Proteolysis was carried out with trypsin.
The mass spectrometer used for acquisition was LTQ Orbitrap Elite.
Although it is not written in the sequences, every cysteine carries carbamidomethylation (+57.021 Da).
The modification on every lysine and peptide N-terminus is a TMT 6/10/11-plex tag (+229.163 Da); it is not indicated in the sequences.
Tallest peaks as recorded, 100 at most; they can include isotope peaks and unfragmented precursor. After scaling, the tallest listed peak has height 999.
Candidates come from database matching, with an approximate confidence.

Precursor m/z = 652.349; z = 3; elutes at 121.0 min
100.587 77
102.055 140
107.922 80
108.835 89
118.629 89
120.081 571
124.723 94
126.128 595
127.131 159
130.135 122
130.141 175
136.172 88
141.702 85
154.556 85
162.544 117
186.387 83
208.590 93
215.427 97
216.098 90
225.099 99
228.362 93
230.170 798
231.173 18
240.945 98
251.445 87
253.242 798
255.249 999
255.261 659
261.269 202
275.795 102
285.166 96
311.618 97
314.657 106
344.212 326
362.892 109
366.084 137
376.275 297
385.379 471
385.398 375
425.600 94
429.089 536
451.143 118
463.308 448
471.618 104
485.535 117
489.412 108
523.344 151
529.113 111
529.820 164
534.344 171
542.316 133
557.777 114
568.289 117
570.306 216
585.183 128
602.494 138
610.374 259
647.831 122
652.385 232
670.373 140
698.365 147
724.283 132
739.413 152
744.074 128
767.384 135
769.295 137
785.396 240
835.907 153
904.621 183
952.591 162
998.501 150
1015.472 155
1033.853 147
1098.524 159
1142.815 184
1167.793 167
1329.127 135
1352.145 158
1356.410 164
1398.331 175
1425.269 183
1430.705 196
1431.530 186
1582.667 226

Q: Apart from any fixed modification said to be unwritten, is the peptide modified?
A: None.

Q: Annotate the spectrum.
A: 376.275 [y(1) +K], 463.308 [y(2) +S], 610.374 [y(3) +F], 739.413 [y(4) +E], 344.212 [b(1) +N], 570.306 [b(3) +PE], 698.365 [b(4) +Q], 785.396 [b(5) +S], 998.501 [b(7) +VN], 767.384 [b(5)-18], 542.316 [a(3)], 670.373 [a(4)], 102.055 [immonium E], 120.081 [immonium F], 230.170 [intact tag], 126.128 [reporter], 127.131 [reporter], 130.135 [reporter], 130.141 [reporter], 231.173 [intact tag isotope]

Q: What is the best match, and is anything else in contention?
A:
1. NPEQSVNFAEFSK: 0.99

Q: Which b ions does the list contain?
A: b1, b3, b4, b5 and b7.

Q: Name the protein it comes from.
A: HMG box domain-containing protein (A0A3Q2EIJ4), residues 31 to 43.

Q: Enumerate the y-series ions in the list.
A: y1, y2, y3 and y4.